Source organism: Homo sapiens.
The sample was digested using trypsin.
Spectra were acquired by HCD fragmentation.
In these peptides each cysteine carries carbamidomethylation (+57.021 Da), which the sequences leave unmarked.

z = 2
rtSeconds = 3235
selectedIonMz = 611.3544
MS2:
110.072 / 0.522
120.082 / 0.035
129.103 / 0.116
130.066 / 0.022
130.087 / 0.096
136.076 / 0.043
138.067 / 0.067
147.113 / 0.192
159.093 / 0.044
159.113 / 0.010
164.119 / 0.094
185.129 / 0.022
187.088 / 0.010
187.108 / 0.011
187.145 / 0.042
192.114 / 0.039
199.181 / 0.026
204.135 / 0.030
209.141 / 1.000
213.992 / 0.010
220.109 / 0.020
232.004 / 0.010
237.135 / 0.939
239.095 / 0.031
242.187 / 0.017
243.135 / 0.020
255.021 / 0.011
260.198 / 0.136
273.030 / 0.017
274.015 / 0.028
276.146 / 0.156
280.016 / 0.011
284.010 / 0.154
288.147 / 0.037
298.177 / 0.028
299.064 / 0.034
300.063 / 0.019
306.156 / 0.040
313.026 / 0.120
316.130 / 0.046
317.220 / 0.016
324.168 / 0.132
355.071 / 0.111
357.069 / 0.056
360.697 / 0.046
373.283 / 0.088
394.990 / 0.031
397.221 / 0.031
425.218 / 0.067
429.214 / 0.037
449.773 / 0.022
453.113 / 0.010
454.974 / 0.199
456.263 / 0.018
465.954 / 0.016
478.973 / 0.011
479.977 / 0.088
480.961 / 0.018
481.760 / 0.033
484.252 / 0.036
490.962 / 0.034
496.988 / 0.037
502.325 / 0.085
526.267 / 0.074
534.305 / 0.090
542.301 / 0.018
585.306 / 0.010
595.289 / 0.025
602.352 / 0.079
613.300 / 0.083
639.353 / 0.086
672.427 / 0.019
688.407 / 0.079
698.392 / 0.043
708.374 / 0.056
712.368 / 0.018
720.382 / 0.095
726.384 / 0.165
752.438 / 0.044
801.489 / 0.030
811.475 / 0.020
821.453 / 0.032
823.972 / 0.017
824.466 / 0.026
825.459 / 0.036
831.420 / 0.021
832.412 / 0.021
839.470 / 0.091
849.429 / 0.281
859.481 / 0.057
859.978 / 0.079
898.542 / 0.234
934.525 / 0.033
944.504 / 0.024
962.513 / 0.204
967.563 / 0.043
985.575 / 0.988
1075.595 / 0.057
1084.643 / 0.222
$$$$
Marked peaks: 110.072 -> imm. H, 129.103 -> y1-18, 130.087 -> y1-17, 147.113 -> y1, 159.093 -> imm. W, 159.113 -> int. VS-28, 187.108 -> int. VS, 209.141 -> a2, 237.135 -> b2, 242.187 -> y2-18, 243.135 -> int. EL, 260.198 -> y2, 298.177 -> int. SPL, 306.156 -> b3-18, 316.130 -> int. WE, 324.168 -> b3, 360.697 -> b6^2, 373.283 -> y3, 425.218 -> b7^2, 429.214 -> int. LWE, 449.773 -> y7^2, 481.760 -> b8^2, 502.325 -> y4, 526.267 -> int. PLWE, 534.305 -> b5, 542.301 -> int. LWEL, 602.352 -> p-18^2, 639.353 -> int. PLWEL, 688.407 -> y5, 720.382 -> b6, 752.438 -> int. PLWELI, 801.489 -> y6, 831.420 -> b7-18, 849.429 -> b7, 898.542 -> y7, 944.504 -> b8-18, 962.513 -> b8, 967.563 -> y8-18, 985.575 -> y8, 1075.595 -> b9, 1084.643 -> y9
Call: HVSPLWELIK
Probability: 99%
Modifications: none | Molecular formula: C59H92N14O14 | Error: +2.0 ppm | Share of listed intensity explained: 71% | Cleavages seen: 9 of 9 | From protein: Fatty-acid amide hydrolase 2 (FAAH2, Q6GMR7) | Protein positions: 387-396 | Protein's organism: Homo sapiens | Measured neutral mass: 1220.694 Da | Order not fixed by the main ion series: none